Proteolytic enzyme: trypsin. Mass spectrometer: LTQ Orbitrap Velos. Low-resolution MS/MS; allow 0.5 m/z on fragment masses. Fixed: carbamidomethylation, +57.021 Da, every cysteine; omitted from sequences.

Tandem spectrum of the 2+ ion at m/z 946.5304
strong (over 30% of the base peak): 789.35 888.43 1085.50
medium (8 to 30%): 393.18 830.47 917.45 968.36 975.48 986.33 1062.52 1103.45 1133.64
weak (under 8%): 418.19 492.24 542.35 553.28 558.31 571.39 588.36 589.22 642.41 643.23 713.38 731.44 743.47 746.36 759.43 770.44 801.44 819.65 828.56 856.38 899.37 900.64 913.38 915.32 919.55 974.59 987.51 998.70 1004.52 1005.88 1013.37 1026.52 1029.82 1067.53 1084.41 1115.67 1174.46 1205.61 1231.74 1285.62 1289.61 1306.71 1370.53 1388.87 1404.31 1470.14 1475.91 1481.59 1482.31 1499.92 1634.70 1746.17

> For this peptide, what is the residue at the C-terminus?
The residue is arginine (R).

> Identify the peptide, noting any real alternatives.
  FAVVSALAASSVPSLVMSR: confident, 99%

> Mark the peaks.
y(7) 789.35, b(12)-H2O 1085.50, y(8) 888.43, y(11) 1133.64, y(10) 1062.52, y(9) 975.48, b(9) 830.47, b(10) 917.45, b(12) 1103.45, y(3) 393.18, b(16) 1499.92, b(10)-H2O 899.37, y(4) 492.24, b(8) 759.43, a(8) 731.44, b(11) 1004.52, y(5)-NH3 588.36

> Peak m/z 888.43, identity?
For m/z 888.43, the assignment is y(8): the last 8 residues (VPSLVMSR), charge 1+.